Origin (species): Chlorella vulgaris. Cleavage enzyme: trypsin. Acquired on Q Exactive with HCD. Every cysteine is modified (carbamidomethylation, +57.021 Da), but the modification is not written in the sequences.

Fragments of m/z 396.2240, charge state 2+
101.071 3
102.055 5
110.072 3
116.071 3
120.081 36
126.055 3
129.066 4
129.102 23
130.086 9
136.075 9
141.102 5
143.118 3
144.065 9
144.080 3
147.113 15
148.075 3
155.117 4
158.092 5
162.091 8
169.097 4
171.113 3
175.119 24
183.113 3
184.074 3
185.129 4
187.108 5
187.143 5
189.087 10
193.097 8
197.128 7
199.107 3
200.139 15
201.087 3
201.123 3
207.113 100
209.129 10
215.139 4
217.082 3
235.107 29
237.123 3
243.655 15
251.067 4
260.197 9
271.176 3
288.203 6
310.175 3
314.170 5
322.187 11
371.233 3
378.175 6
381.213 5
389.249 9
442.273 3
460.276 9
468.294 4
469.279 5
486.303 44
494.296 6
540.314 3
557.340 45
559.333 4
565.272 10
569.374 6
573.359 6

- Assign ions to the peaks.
  120.08,imm F
141.10,internal AP-CO
158.09,y1-NH3
169.10,internal AP
171.11,internal PT-CO
175.12,y1
187.14,internal TI-CO
197.13,internal TI-H2O
199.11,internal PT
207.11,a2
215.14,internal TI
235.11,b2
243.66,y4++
271.18,y2-NH3
288.20,y2
389.25,y3
468.29,y4-H2O
469.28,y4-NH3
486.30,y4
540.31,y5-NH3
557.34,y5

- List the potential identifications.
  1. SFAPTIR: secure

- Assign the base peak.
  m/z: 207.113 | Ion: a2 | Description: the first 2 residues (SF), charge 1+, minus CO

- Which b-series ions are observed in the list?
  b2.

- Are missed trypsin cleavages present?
  No missed cleavages.

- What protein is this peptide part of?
  Uncharacterized protein (D9Q98_007967, A0A9D4YTW5), residues 112 to 118.